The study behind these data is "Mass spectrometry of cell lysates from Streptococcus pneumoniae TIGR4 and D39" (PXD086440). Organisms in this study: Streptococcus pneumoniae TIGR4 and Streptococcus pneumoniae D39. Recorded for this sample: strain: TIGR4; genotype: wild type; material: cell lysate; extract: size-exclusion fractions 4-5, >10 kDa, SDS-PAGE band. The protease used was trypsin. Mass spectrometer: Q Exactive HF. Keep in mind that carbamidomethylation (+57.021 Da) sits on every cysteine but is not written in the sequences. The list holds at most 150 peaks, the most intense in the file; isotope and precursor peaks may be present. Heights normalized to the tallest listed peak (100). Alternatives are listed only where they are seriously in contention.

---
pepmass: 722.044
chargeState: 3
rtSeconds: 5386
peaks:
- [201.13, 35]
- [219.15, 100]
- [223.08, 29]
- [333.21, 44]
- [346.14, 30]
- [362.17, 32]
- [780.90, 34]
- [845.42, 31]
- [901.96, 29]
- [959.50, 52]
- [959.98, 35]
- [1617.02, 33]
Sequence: VFDIEPIRDEVLEFESVK, 0.90
PTMs: none | Formula: C99H154N22O32 | Calculated mass: 2163.1100 Da | Share of listed intensity explained: 74% | Bonds covered: 6 of 17 | Protein's organism: Streptococcus pneumoniae | Measured neutral mass: 2163.110 Da | Order not fixed by the main ion series: V1-F2, P6-E15, V17-K18
Interpreted peaks: 333.21 = y3 | 780.90 = y13++ | 845.42 = y14++ | 901.96 = y15++ | 959.50 = y16++ | 362.17 = b3 | 959.98 = b16++ | 219.15 = a2